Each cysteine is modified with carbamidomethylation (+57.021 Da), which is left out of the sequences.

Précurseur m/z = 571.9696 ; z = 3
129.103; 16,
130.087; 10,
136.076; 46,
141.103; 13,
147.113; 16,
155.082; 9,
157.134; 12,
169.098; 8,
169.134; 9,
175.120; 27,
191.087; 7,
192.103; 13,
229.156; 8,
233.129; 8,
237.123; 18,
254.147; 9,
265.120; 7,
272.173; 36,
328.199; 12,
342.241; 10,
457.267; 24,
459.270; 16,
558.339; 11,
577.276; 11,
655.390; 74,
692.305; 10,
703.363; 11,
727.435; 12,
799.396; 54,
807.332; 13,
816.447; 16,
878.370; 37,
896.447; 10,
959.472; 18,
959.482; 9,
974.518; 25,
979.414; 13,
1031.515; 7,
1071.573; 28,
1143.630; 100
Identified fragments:
| m/z | ion |
|---|---|
| 175.120 | y1 +R |
| 459.270 | y4 +GVQ |
| 558.339 | y5 +V |
| 655.390 | y6 +P |
| 328.199 | y6^2 |
| 799.396 | b7 |
| 896.447 | b8 +P |
| 136.076 | Y immonium |
Candidate: LREEGVDPYPVGVQR (90%)
PTMs: none | Calculated mass: 1712.8846 Da | Mass error: +1.4 ppm | Bonds covered: 6 of 14 | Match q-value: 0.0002 | Protein: Lysine--tRNA ligase (lysX1, A0ABY3YUJ0) | Residues the ladder does not order: L1-D7, G12-Q14

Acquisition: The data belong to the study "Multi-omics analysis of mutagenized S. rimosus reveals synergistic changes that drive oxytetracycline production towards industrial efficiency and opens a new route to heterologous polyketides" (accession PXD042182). The sample under study is from Streptomyces rimosus subsp. rimosus. Sample details: material: cells. The protease here was trypsin. The instrument in this experiment was Q Exactive HF. Charge deconvolution was applied to those fragments whose charge was readable.